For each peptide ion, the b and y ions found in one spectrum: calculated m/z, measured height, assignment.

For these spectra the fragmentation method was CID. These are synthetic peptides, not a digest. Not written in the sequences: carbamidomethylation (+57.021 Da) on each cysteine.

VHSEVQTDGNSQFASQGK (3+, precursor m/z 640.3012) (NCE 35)
1. "204.134","14" [y2]
2. "210.116","1" [y4(2+)]
3. "227.108","2" [b4(2+)]
4. "237.135","10" [b2]
5. "276.642","3" [b5(2+)]
6. "319.169","5" [y6(2+)]
7. "324.167","3" [b3]
8. "332.193","15" [y3]
9. "340.672","9" [b6(2+)]
10. "383.198","11" [y7(2+)]
11. "391.196","13" [b7(2+)]
12. "419.225","96" [y4]
13. "426.714","40" [y8(2+)]
14. "448.709","21" [b8(2+)]
15. "453.209","12" [b4]
16. "477.220","11" [b9(2+)]
17. "483.736","15" [y9(2+)]
18. "490.262","77" [y5]
19. "512.246","30" [y10(2+)]
20. "534.241","88" [b10(2+)]
21. "552.278","36" [b5]
22. "569.760","31" [y11(2+)]
23. "577.757","100" [b11(2+)]
24. "620.284","50" [y12(2+)]
25. "637.330","1" [y6]
26. "680.336","52" [b6]
27. "684.313","17" [y13(2+)]
28. "715.321","65" [b13(2+)]
29. "733.847","26" [y14(2+)]
30. "750.839","53" [b14(2+)]
31. "765.389","49" [y7]
32. "781.384","24" [b7]
33. "794.355","30" [b15(2+)]
34. "798.368","8" [y15(2+)]
35. "841.884","19" [y16(2+)]
36. "852.421","42" [y8]
37. "858.385","61" [b16(2+)]
38. "886.895","14" [b17(2+)]
39. "896.411","19" [b8]
40. "910.414","4" [y17(2+)]
41. "953.432","15" [b9]
42. "966.464","8" [y9]
43. "1023.485","16" [y10]
44. "1067.475","20" [b10]
45. "1138.512","5" [y11]
46. "1154.507","5" [b11]
47. "1239.560","4" [y12]
48. "1282.566","2" [b12]

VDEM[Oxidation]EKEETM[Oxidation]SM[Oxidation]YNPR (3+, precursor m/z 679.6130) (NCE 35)
1. "215.103","9" [b2]
2. "272.172","48" [y2]
3. "275.143","1" [y4(2+)]
4. "344.145","9" [b3]
5. "348.660","9" [y5(2+)]
6. "386.215","31" [y3]
7. "392.176","28" [y6(2+)]
8. "439.184","6" [b7(2+)]
9. "465.694","34" [y7(2+)]
10. "491.181","10" [b4]
11. "503.705","5" [b8(2+)]
12. "516.218","40" [y8(2+)]
13. "549.278","83" [y4]
14. "554.229","17" [b9(2+)]
15. "580.739","14" [y9(2+)]
16. "620.223","23" [b5]
17. "627.747","34" [b10(2+)]
18. "645.260","13" [y10(2+)]
19. "671.263","54" [b11(2+)]
20. "696.313","29" [y5]
21. "709.308","39" [y11(2+)]
22. "744.781","23" [b12(2+)]
23. "748.318","16" [b6]
24. "773.829","45" [y12(2+)]
25. "783.345","100" [y6]
26. "826.312","26" [b13(2+)]
27. "847.347","59" [y13(2+)]
28. "877.361","13" [b7]
29. "883.334","47" [b14(2+)]
30. "911.868","98" [y14(2+)]
31. "930.381","20" [y7]
32. "931.860","10" [b15(2+)]
33. "969.382","68" [y15(2+)]
34. "1006.403","37" [b8]
35. "1031.428","7" [y8]
36. "1107.451","19" [b9]
37. "1160.471","1" [y9]
38. "1254.486","10" [b10]
39. "1289.514","1" [y10]
40. "1341.518","2" [b11]
41. "1417.609","1" [y11]
42. "1488.554","1" [b12]

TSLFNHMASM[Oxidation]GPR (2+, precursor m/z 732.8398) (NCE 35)
1. "272.172","6" [y2]
2. "302.171","9" [b3]
3. "329.193","9" [y3]
4. "383.173","3" [y7(2+)]
5. "416.195","3" [b7(2+)]
6. "449.239","9" [b4]
7. "451.702","17" [y8(2+)]
8. "451.713","17" [b8(2+)]
9. "476.229","9" [y4]
10. "508.724","20" [y9(2+)]
11. "563.261","45" [y5]
12. "563.282","45" [b5]
13. "582.258","35" [y10(2+)]
14. "597.258","5" [b11(2+)]
15. "634.298","81" [y6]
16. "638.800","51" [y11(2+)]
17. "682.316","38" [y12(2+)]
18. "765.338","73" [y7]
19. "831.382","44" [b7]
20. "902.397","100" [y8]
21. "902.419","100" [b8]
22. "989.451","4" [b9]
23. "1016.440","58" [y9]
24. "1136.486","8" [b10]
25. "1163.508","17" [y10]
26. "1193.508","7" [b11]
27. "1276.593","3" [y11]

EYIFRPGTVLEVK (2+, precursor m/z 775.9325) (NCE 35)
1. "246.181","21" [y2]
2. "293.113","9" [b2]
3. "373.226","3" [y7(2+)]
4. "375.224","8" [y3]
5. "403.713","3" [b6(2+)]
6. "406.197","4" [b3]
7. "432.224","1" [b7(2+)]
8. "488.308","16" [y4]
9. "532.282","10" [b9(2+)]
10. "553.266","3" [b4]
11. "573.338","14" [y10(2+)]
12. "587.376","12" [y5]
13. "588.824","9" [b10(2+)]
14. "629.880","24" [y11(2+)]
15. "653.346","31" [b11(2+)]
16. "688.424","7" [y6]
17. "702.880","14" [b12(2+)]
18. "709.367","40" [b5]
19. "711.411","80" [y12(2+)]
20. "745.445","15" [y7]
21. "806.420","3" [b6]
22. "842.498","45" [y8]
23. "863.441","2" [b7]
24. "964.489","7" [b8]
25. "998.599","11" [y9]
26. "1063.557","25" [b9]
27. "1145.668","16" [y10]
28. "1176.641","30" [b10]
29. "1258.752","4" [y11]
30. "1305.684","100" [b11]
31. "1404.752","41" [b12]
32. "1421.815","1" [y12]

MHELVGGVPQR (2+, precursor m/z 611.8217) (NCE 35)
1. "175.119","3" [y1]
2. "269.107","58" [b2]
3. "303.178","2" [y2]
4. "307.174","1" [y6(2+)]
5. "334.165","3" [b6(2+)]
6. "398.149","42" [b3]
7. "400.230","90" [y3]
8. "412.210","2" [b8(2+)]
9. "413.251","1" [y8(2+)]
10. "499.299","14" [y4]
11. "511.233","53" [b4]
12. "546.301","38" [y10(2+)]
13. "556.320","30" [y5]
14. "667.323","24" [b6]
15. "712.410","62" [y7]
16. "724.345","9" [b7]
17. "823.413","83" [b8]
18. "825.494","51" [y8]
19. "920.466","2" [b9]
20. "954.537","100" [y9]
21. "1048.524","6" [b10]
22. "1091.596","3" [y10]

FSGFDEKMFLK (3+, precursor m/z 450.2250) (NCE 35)
1. "147.113","1" [y1]
2. "204.136","1" [y3(2+)]
3. "235.108","16" [b2]
4. "260.197","1" [y2]
5. "269.657","1" [y4(2+)]
6. "292.129","1" [b3]
7. "333.704","2" [y5(2+)]
8. "398.225","64" [y6(2+)]
9. "406.185","1" [b7(2+)]
10. "407.265","4" [y3]
11. "439.198","4" [b4]
12. "455.739","2" [y7(2+)]
13. "529.273","3" [y8(2+)]
14. "538.306","4" [y4]
15. "545.239","1" [b9(2+)]
16. "554.225","23" [b5]
17. "557.784","100" [y9(2+)]
18. "601.300","85" [y10(2+)]
19. "601.781","78" [b10(2+)]
20. "666.401","1" [y5]
21. "683.267","1" [b6]
22. "795.443","1" [y6]
23. "811.362","1" [b7]
24. "910.470","1" [y7]
25. "942.403","1" [b8]
26. "1057.539","1" [y8]
27. "1089.471","1" [b9]

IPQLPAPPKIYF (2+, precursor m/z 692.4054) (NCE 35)
1. "211.144","1" [b2]
2. "329.150","8" [y2]
3. "339.203","27" [b3]
4. "382.721","2" [y6(2+)]
5. "418.239","1" [y7(2+)]
6. "442.234","1" [y3]
7. "452.287","32" [b4]
8. "466.766","3" [y8(2+)]
9. "471.792","2" [b9(2+)]
10. "523.308","1" [y9(2+)]
11. "528.334","9" [b10(2+)]
12. "549.340","2" [b5]
13. "570.329","1" [y4]
14. "587.337","3" [y10(2+)]
15. "609.866","22" [b11(2+)]
16. "620.377","23" [b6]
17. "635.863","36" [y11(2+)]
18. "667.381","2" [y5]
19. "717.429","3" [b7]
20. "764.434","28" [y6]
21. "814.482","1" [b8]
22. "835.471","3" [y7]
23. "932.524","100" [y8]
24. "942.577","10" [b9]
25. "1045.608","9" [y9]
26. "1055.661","18" [b10]
27. "1173.667","3" [y10]
28. "1218.724","2" [b11]
29. "1270.719","1" [y11]

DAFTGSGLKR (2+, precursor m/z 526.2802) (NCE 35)
1. "175.119","6" [y1]
2. "187.071","7" [b2]
3. "280.679","1" [y5(2+)]
4. "303.214","4" [y2]
5. "309.190","5" [y6(2+)]
6. "334.140","14" [b3]
7. "359.714","29" [y7(2+)]
8. "416.298","3" [y3]
9. "433.248","100" [y8(2+)]
10. "435.187","13" [b4]
11. "468.767","81" [y9(2+)]
12. "473.319","16" [y4]
13. "492.209","2" [b5]
14. "560.352","15" [y5]
15. "579.241","2" [b6]
16. "617.373","76" [y6]
17. "636.262","1" [b7]
18. "718.421","80" [y7]
19. "749.346","3" [b8]
20. "865.489","14" [y8]
21. "877.441","1" [b9]

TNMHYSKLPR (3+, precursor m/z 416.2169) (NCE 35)
1. "175.119","9" [y1]
2. "193.132","4" [y3(2+)]
3. "216.098","22" [b2]
4. "242.602","3" [b4(2+)]
5. "257.179","3" [y4(2+)]
6. "272.172","31" [y2]
7. "300.695","12" [y5(2+)]
8. "324.134","3" [b5(2+)]
9. "347.138","7" [b3]
10. "382.227","46" [y6(2+)]
11. "385.256","33" [y3]
12. "431.697","3" [b7(2+)]
13. "450.756","38" [y7(2+)]
14. "484.197","8" [b4]
15. "488.239","13" [b8(2+)]
16. "513.351","7" [y4]
17. "516.276","100" [y8(2+)]
18. "536.766","8" [b9(2+)]
19. "573.298","68" [y9(2+)]
20. "600.383","9" [y5]
21. "647.261","6" [b5]
22. "734.293","4" [b6]
23. "763.446","11" [y6]
24. "862.388","2" [b7]
25. "900.505","1" [y7]
26. "975.472","1" [b8]

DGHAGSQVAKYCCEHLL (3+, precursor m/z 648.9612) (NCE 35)
1. "191.626","1" [y3(2+)]
2. "245.186","11" [y2]
3. "256.147","1" [y4(2+)]
4. "310.115","23" [b3]
5. "327.136","5" [b7(2+)]
6. "336.163","3" [y5(2+)]
7. "376.670","3" [b8(2+)]
8. "381.152","18" [b4]
9. "382.245","9" [y3]
10. "412.188","7" [b9(2+)]
11. "416.178","5" [y6(2+)]
12. "438.173","7" [b5]
13. "476.236","11" [b10(2+)]
14. "497.710","13" [y7(2+)]
15. "511.287","11" [y4]
16. "525.205","13" [b6]
17. "557.767","14" [b11(2+)]
18. "561.757","35" [y8(2+)]
19. "597.276","16" [y9(2+)]
20. "637.783","21" [b12(2+)]
21. "653.264","10" [b7]
22. "671.318","12" [y5]
23. "710.839","8" [y11(2+)]
24. "717.798","16" [b13(2+)]
25. "752.332","19" [b8]
26. "754.355","22" [y12(2+)]
27. "782.866","76" [y13(2+)]
28. "818.385","100" [y14(2+)]
29. "823.369","34" [b9]
30. "831.349","20" [y6]
31. "850.849","62" [b15(2+)]
32. "907.391","30" [b16(2+)]
33. "915.425","5" [y16(2+)]
34. "951.464","6" [b10]
35. "994.412","26" [y7]
36. "1114.528","2" [b11]
37. "1122.507","4" [y8]
38. "1193.544","4" [y9]
39. "1292.613","1" [y10]
40. "1564.725","1" [y13]

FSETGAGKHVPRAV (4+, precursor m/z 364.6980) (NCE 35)
1. "118.086","1" [y1]
2. "173.116","1" [y3(2+)]
3. "189.123","3" [y2]
4. "221.642","7" [y4(2+)]
5. "226.806","1" [y6(3+)]
6. "235.108","6" [b2]
7. "269.505","1" [y7(3+)]
8. "271.176","6" [y5(2+)]
9. "288.512","3" [y8(3+)]
10. "305.815","4" [b9(3+)]
11. "312.191","3" [y9(3+)]
12. "331.198","4" [y10(3+)]
13. "338.838","6" [b10(3+)]
14. "339.706","11" [y6(2+)]
15. "345.224","1" [y3]
16. "364.150","1" [b3]
17. "364.881","1" [y11(3+)]
18. "371.189","1" [b11(3+)]
19. "389.690","1" [b8(2+)]
20. "403.753","2" [y7(2+)]
21. "407.895","17" [y12(3+)]
22. "423.223","2" [b12(3+)]
23. "432.264","8" [y8(2+)]
24. "436.905","100" [y13(3+)]
25. "442.277","39" [y4]
26. "446.902","1" [b13(3+)]
27. "458.220","17" [b9(2+)]
28. "465.198","3" [b4]
29. "467.783","5" [y9(2+)]
30. "507.754","2" [b10(2+)]
31. "522.219","2" [b5]
32. "541.346","2" [y5]
33. "546.817","25" [y11(2+)]
34. "556.280","1" [b11(2+)]
35. "593.257","1" [b6]
36. "611.339","1" [y12(2+)]
37. "654.855","1" [y13(2+)]
38. "678.405","1" [y6]
39. "778.373","1" [b8]

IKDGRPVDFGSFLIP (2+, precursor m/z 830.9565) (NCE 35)
1. "242.186","1" [b2]
2. "342.239","1" [y3]
3. "357.213","1" [b3]
4. "414.235","1" [b4]
5. "489.307","1" [y4]
6. "514.780","1" [b9(2+)]
7. "543.291","1" [b10(2+)]
8. "570.336","1" [b5]
9. "586.807","1" [b11(2+)]
10. "624.343","1" [y11(2+)]
11. "633.361","1" [y6]
12. "652.854","1" [y12(2+)]
13. "660.341","1" [b12(2+)]
14. "667.389","1" [b6]
15. "710.367","1" [y13(2+)]
16. "716.883","10" [b13(2+)]
17. "766.457","1" [b7]
18. "773.425","100" [b14(2+)]
19. "780.429","1" [y7]
20. "881.484","2" [b8]
21. "994.524","1" [y9]
22. "1028.552","1" [b9]
23. "1085.574","1" [b10]
24. "1091.577","1" [y10]
25. "1172.606","1" [b11]
26. "1247.678","1" [y11]
27. "1304.700","1" [y12]
28. "1319.674","1" [b12]
29. "1419.727","1" [y13]
30. "1432.758","1" [b13]
31. "1545.842","1" [b14]
32. "1547.822","1" [y14]

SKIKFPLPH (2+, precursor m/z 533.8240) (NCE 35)
1. "156.077","100" [y1]
2. "216.134","17" [b2]
3. "229.160","19" [b4(2+)]
4. "232.137","1" [y4(2+)]
5. "253.130","38" [y2]
6. "329.218","21" [b3]
7. "351.221","3" [b6(2+)]
8. "366.214","8" [y3]
9. "407.763","7" [b7(2+)]
10. "426.261","48" [y7(2+)]
11. "456.289","17" [b8(2+)]
12. "457.313","14" [b4]
13. "463.266","30" [y4]
14. "490.308","13" [y8(2+)]
15. "604.382","12" [b5]
16. "610.335","35" [y5]
17. "701.434","8" [b6]
18. "738.430","33" [y6]
19. "814.519","52" [b7]
20. "851.514","39" [y7]
21. "911.571","59" [b8]
22. "979.609","1" [y8]

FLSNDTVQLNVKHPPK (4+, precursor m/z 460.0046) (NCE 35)
1. "147.113","1" [y1]
2. "171.113","1" [y3(2+)]
3. "235.818","1" [y6(3+)]
4. "239.642","1" [y4(2+)]
5. "244.166","1" [y2]
6. "261.160","14" [b2]
7. "303.690","1" [y5(2+)]
8. "341.218","4" [y3]
9. "348.192","5" [b3]
10. "353.224","1" [y6(2+)]
11. "354.214","5" [y9(3+)]
12. "387.236","12" [y10(3+)]
13. "410.245","3" [y7(2+)]
14. "420.919","5" [y11(3+)]
15. "462.235","1" [b4]
16. "466.787","5" [y8(2+)]
17. "478.277","1" [y4]
18. "497.276","1" [y13(3+)]
19. "499.600","2" [b13(3+)]
20. "526.286","100" [y14(3+)]
21. "530.817","57" [y9(2+)]
22. "563.981","12" [y15(3+)]
23. "564.302","12" [b15(3+)]
24. "577.262","14" [b5]
25. "580.351","66" [y10(2+)]
26. "606.372","2" [y5]
27. "630.875","6" [y11(2+)]
28. "678.309","12" [b6]
29. "680.367","2" [b12(2+)]
30. "688.388","12" [y12(2+)]
31. "705.441","1" [y6]
32. "745.410","2" [y13(2+)]
33. "777.378","1" [b7]
34. "819.484","1" [y7]
35. "905.436","1" [b8]
36. "932.568","1" [y8]
37. "1018.520","1" [b9]
38. "1359.727","1" [b12]